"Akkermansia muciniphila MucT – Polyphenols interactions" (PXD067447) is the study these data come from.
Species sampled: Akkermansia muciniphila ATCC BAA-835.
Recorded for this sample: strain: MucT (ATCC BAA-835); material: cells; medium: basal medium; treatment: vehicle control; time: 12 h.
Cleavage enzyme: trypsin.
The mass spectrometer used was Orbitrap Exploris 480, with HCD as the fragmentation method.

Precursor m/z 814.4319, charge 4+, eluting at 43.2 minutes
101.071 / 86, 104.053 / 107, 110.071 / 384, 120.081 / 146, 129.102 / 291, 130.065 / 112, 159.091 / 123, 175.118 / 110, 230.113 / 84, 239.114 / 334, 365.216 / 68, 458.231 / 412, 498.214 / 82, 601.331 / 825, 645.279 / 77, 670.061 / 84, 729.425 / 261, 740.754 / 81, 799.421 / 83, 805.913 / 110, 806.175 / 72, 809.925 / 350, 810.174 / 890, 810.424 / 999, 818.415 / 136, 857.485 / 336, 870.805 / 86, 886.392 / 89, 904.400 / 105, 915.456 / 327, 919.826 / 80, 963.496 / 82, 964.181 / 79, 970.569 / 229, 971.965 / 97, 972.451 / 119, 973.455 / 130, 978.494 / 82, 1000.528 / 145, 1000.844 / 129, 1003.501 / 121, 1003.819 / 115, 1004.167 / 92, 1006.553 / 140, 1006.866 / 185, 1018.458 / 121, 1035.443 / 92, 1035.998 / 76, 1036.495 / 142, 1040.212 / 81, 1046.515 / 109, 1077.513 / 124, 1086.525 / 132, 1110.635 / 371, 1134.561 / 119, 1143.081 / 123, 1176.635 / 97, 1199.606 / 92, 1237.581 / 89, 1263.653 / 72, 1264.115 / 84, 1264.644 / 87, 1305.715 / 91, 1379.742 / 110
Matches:
  HTQMFSATMPDNIRQLAQTLLQKPETVR, probability 90%
Chemical formula: C140H232N42O43S2
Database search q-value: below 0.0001
From protein: DEAD-box ATP-dependent RNA helicase RhpA (Amuc_0015, B2UL73)
Position in protein: 184-211
Organism: Akkermansia muciniphila
Measured neutral mass: 3253.698 Da
Fragment annotation:
101.071 / 86 = immonium Q, 104.053 / 107 = immonium M, 110.071 / 384 = immonium H, 120.081 / 146 = immonium F, 129.102 / 291 = none, 130.065 / 112 = none, 159.091 / 123 = none, 175.118 / 110 = y1, 230.113 / 84 = int(TQ), 239.114 / 334 = b2, 365.216 / 68 = y6++, 458.231 / 412 = none, 498.214 / 82 = b4, 601.331 / 825 = y5, 645.279 / 77 = b5, 670.061 / 84 = y17+++, 729.425 / 261 = y6, 740.754 / 81 = y19+++, 799.421 / 83 = none, 805.913 / 110 = none, 806.175 / 72 = none, 809.925 / 350 = p-H2O++++, 810.174 / 890 = p-NH3++++, 810.424 / 999 = p-NH3++++ 13C, 818.415 / 136 = none, 857.485 / 336 = y7, 870.805 / 86 = y23+++, 886.392 / 89 = b8-H2O, 904.400 / 105 = b8, 915.456 / 327 = none, 919.826 / 80 = y24+++, 963.496 / 82 = y25+++, 964.181 / 79 = none, 970.569 / 229 = y8, 971.965 / 97 = b17++, 972.451 / 119 = none, 973.455 / 130 = none, 978.494 / 82 = none, 1000.528 / 145 = none, 1000.844 / 129 = none, 1003.501 / 121 = none, 1003.819 / 115 = none, 1004.167 / 92 = none, 1006.553 / 140 = none, 1006.866 / 185 = none, 1018.458 / 121 = none, 1035.443 / 92 = b9, 1035.998 / 76 = b18++, 1036.495 / 142 = b18++ 13C, 1040.212 / 81 = none, 1046.515 / 109 = none, 1077.513 / 124 = b19-H2O++, 1086.525 / 132 = b19++, 1110.635 / 371 = y19++, 1134.561 / 119 = b20-NH3++, 1143.081 / 123 = b20++, 1176.635 / 97 = none, 1199.606 / 92 = b21++, 1237.581 / 89 = none, 1263.653 / 72 = b22++, 1264.115 / 84 = none, 1264.644 / 87 = none, 1305.715 / 91 = y23++, 1379.742 / 110 = none